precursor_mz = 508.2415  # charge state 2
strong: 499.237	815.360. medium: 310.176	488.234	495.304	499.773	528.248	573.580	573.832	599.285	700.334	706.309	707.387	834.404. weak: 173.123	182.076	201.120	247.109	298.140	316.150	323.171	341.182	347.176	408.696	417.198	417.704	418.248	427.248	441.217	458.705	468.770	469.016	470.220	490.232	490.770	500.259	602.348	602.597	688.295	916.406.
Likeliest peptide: VTDTASMKY
Est. probability: 0.99
Other candidates: none found
PTMs: none
Explained intensity: 64%
Bonds covered: 8 of 8
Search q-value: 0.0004
Source protein: Phospholipase B-like 1 (PLBD1, Q6P4A8)
Protein's organism: Homo sapiens
Precursor neutral mass: 1014.468 Da
Stretches of unproven order: none
Ion assignments:
| m/z | ion |
|---|---|
| 298.140 | b3-H2O+ |
| 310.176 | y2+ |
| 316.150 | b3+ |
| 347.176 | int(SMK) |
| 408.696 | b8-H2O++ |
| 417.198 | b4+ |
| 417.704 | b8++ |
| 441.217 | y3+ |
| 458.705 | y8++ |
| 470.220 | b5-H2O+ |
| 488.234 | b5+ |
| 499.237 | prec-H2O++ |
| 528.248 | y4+ |
| 599.285 | y5+ |
| 688.295 | b7-H2O+ |
| 700.334 | y6+ |
| 706.309 | b7+ |
| 815.360 | y7+ |
| 834.404 | b8+ |
| 916.406 | y8+ |

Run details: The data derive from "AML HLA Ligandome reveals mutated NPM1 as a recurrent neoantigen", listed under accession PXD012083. Material from Homo sapiens was analysed. The sample: material: peripheral blood mononuclear cells; clinical group: acute myeloid leukemia; extract: HLA-bound peptides (immunoprecipitation). Take into account that no protease digestion was applied to these peptides. Fragmentation technique: CID.